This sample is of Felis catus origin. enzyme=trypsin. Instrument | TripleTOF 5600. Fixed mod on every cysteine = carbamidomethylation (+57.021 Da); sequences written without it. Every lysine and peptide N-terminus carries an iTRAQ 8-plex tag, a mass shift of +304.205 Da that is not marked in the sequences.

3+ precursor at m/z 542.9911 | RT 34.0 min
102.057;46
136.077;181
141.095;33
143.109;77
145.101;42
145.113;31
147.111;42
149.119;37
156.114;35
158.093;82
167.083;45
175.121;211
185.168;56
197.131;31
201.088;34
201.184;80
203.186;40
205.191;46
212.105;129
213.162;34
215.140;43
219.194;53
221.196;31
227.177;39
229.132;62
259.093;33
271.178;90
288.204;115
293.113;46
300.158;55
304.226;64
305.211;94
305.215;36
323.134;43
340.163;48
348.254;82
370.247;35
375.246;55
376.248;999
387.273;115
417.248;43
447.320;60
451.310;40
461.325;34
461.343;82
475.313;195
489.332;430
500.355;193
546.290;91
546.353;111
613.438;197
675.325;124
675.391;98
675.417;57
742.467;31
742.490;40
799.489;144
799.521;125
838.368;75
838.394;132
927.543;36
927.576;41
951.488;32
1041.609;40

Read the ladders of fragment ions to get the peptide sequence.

The uncharged mass of the precursor at m/z 542.9911 (3+) is 1625.951 Da.

Starting from water plus a proton (19.018), the y series reads from the C-terminus:
y1 175.121: +156.103 = R
y2 288.204: +113.083 = L/I
y3 387.273: +99.069 = V
y4 500.355: +113.082 = L/I
y5 613.438: +113.083 = L/I
y6 742.490: +129.052 = E
y8 927.576: +185.086 = a mass that would fit A + N, or G + Q
y9 1041.609: +114.033 = N
Step from the final y ion to the whole peptide (MH+): 585.35 = an unassigned stretch

b ladder, starting at 1.007 for a proton, read from the N-terminus:
b1 376.248: +375.241 = A with the terminal +304.21
b2 489.332: +113.084 = L/I

Between the cleavages of b 489.332 and y 1041.609, by the precursor mass: 97.03 = P

That gives ALPN[gap 185.086]ELLVLR; these steps do not settle the rest. Leu and Ile weigh the same, so both are written L.

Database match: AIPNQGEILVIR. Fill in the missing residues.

QG weighs 185.080, for the gap of 185.086.
Total: 1625.977 Da calculated, 1625.951 Da from the precursor.

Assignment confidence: fairly confident, 90%
Fragment annotation: 158.093 (y1-NH3); 175.121 (y1); 212.105 (int PN); 213.162 (int LV); 227.177 (int IL); 271.178 (y2-NH3); 288.204 (y2); 300.158 (int GEI); 305.215 (whole tag); 340.163 (int PNQ); 348.254 (a1); 370.247 (y3-NH3); 376.248 (b1); 387.273 (y3); 461.343 (a2); 489.332 (b2); 500.355 (y4); 613.438 (y5); 742.490 (y6); 799.489 (y7); 927.576 (y8); 1041.609 (y9)